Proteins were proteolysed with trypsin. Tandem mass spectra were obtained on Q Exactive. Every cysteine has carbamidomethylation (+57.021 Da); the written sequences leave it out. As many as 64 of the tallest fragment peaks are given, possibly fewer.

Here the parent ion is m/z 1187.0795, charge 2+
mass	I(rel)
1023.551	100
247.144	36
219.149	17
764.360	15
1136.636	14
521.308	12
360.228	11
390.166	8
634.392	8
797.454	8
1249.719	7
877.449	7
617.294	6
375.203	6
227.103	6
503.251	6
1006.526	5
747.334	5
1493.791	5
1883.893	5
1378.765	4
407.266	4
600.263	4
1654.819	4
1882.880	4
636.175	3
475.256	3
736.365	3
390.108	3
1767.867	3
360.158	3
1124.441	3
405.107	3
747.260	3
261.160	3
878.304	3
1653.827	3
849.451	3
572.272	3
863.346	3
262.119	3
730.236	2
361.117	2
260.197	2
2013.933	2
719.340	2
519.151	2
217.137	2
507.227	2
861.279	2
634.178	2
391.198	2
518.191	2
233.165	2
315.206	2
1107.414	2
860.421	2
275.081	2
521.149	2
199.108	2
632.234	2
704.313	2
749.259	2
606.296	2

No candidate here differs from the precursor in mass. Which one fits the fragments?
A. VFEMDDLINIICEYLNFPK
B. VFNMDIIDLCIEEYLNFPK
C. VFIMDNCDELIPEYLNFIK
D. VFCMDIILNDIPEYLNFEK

Chosen: C (VFIMDNCDELIPEYLNFIK).

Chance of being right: 0.99
Peak assignments:
* 199.108 = int PE-CO
* 219.149 = a2
* 227.103 = int PE
* 233.165 = int FI-CO
* 247.144 = b2
* 260.197 = y2
* 261.160 = int FI
* 262.119 = int NF
* 275.081 = int NC
* 360.158 = int IMD
* 360.228 = b3
* 361.117 = int MDN
* 375.203 = int LNF
* 390.108 = int DNC
* 390.166 = int PEY
* 391.198 = int YLN
* 405.107 = int CDE
* 407.266 = y3
* 503.251 = int IPEY
* 507.227 = int FIMD
* 518.191 = int CDEL
* 519.151 = int NCDE
* 521.149 = int MDNC
* 521.308 = y4
* 606.296 = b5
* 617.294 = int PEYLN
* 634.392 = y5
* 764.360 = int PEYLNF
* 797.454 = y6
* 863.346 = b7-NH3
* 1006.526 = y8-NH3
* 1023.551 = y8
* 1107.414 = b9-NH3
* 1124.441 = b9
* 1136.636 = y9
* 1249.719 = y10
* 1378.765 = y11
* 1493.791 = y12
* 1653.827 = y13
* 1654.819 = y13+i
* 1767.867 = y14
* 1882.880 = y15
* 1883.893 = y15+i
* 2013.933 = y16